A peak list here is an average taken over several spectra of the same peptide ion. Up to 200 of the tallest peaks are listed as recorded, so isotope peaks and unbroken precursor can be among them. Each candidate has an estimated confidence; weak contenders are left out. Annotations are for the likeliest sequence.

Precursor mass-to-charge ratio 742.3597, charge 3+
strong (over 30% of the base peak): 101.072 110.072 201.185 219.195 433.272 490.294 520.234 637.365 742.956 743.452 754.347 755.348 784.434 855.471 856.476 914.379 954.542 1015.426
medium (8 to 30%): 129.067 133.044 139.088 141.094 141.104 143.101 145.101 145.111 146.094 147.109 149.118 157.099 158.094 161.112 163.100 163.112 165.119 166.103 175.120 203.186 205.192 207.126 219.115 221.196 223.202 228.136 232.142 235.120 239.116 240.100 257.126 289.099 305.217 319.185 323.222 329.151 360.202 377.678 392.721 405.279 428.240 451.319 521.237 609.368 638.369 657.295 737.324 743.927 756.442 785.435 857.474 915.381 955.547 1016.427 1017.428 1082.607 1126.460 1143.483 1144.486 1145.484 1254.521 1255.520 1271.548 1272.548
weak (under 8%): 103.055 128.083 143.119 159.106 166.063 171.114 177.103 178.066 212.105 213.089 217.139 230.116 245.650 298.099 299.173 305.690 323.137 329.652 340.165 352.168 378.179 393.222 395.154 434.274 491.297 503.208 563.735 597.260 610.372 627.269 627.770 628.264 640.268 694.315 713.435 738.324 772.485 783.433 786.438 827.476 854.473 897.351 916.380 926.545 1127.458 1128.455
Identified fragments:
y1 +R: 175.12
y2 +G: 232.14
y3 +Q: 360.20
y4 +C[Carbamidomethyl]: 520.23
y5 +H: 657.30
y5^2: 329.15
y6 +P: 754.35
y6^2: 377.68
y7 +C[Carbamidomethyl]: 914.38
y8 +T: 1015.43
y9 +Q: 1143.48
y10 +Q: 1271.55
b1 +[iTRAQ8plex]-Q: 433.27
b2 +G: 490.29
b3 +F: 637.37
b4 +F: 784.43
b5 +A: 855.47
b6 +V: 954.54
b7 +Q: 1082.61
y1-17: 158.09
y4-17: 503.21
y5-17: 640.27
y6-17: 737.32
y7-17: 897.35
y9-17: 1126.46
y9-17^2: 563.74
y10-17: 1254.52
y10-18^2: 627.27
y10-17^2: 627.77
a1: 405.28
a3: 609.37
a4: 756.44
a5: 827.48
a6: 926.55
internal AV-28: 143.12
internal AV: 171.11
internal PH-28: 207.13
internal QT-18: 212.11
internal FA: 219.12
internal VQ: 228.14
internal QT: 230.12
internal PH: 235.12
internal QQ: 257.13
internal C[Carbamidomethyl]Q: 289.10
internal HC[Carbamidomethyl]: 298.10
internal AVQ: 299.17
internal GFF: 352.17
internal C[Carbamidomethyl]PH: 395.15
immonium Q: 101.07
immonium H: 110.07
immonium C(cam): 133.04
intact tag: 305.22
y5^2 13C: 329.65
y6^2 13C: 378.18
b1 13C: 434.27
b2 13C: 491.30
y4 13C: 521.24
a3 13C: 610.37
y10-17^2 13C: 628.26
b3 13C: 638.37
y6-17 13C: 738.32
y6 13C: 755.35
b4 13C: 785.44
b4 13C2: 786.44
b5 13C: 856.48
b5 13C2: 857.47
y7 13C: 915.38
y7 13C2: 916.38
b6 13C: 955.55
y8 13C: 1016.43
y8 13C2: 1017.43
y9-17 13C: 1127.46
y9-17 13C2: 1128.46
y9 13C: 1144.49
y9 13C2: 1145.48
y10-17 13C: 1255.52
y10 13C: 1272.55
Proposed peptide: [iTRAQ8plex]-QGFFAVQQTC[Carbamidomethyl]PHC[Carbamidomethyl]QGR
Posterior probability: 99%
Chemical formula: C88[13C]7H145N30[15N]O27S2; Protein match: Chaperone protein DnaJ (dnaJ, P08622); Taxon: Escherichia coli; Residues the ladder does not order: none

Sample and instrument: In terms of species, the sample is from Escherichia coli. These are HCD spectra.